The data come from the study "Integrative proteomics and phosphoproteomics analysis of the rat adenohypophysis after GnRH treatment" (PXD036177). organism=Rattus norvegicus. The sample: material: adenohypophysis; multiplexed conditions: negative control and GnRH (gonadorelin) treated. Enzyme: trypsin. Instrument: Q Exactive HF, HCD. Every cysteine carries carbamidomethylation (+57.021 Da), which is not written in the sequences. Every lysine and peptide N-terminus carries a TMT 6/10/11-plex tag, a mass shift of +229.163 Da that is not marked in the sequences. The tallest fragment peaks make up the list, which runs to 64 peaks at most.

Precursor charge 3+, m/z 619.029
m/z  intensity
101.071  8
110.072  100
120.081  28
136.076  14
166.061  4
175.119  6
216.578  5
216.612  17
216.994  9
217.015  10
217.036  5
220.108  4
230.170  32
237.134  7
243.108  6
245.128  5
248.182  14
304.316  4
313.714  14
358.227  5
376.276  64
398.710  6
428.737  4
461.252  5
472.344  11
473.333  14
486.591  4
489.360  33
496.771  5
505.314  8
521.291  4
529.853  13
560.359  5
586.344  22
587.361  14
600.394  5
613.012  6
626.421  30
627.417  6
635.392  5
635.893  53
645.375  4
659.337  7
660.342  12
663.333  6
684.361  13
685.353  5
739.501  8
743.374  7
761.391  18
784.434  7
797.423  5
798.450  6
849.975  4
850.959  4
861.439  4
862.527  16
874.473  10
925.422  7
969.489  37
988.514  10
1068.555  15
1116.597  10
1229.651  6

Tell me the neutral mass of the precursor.
Using (m/z − 1.00728) × 3, the mass is 1854.065 Da.

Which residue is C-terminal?
K, that is, lysine.

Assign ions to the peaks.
[(376.276, "y1 +K"), (489.360, "y2 +I"), (626.421, "y3 +H"), (313.714, "y3 2+"), (739.501, "y4 +L"), (660.342, "b4"), (761.391, "b5 +T"), (874.473, "b6 +L"), (988.514, "b7 +N"), (1229.651, "b9 +QL"), (743.374, "b5-H2O"), (101.071, "imm Q"), (110.072, "imm H"), (230.170, "cleaved tag")]

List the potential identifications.
ETAETLNQLHIK
Probability: 99%

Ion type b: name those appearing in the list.
b4, b5, b6, b7 and b9.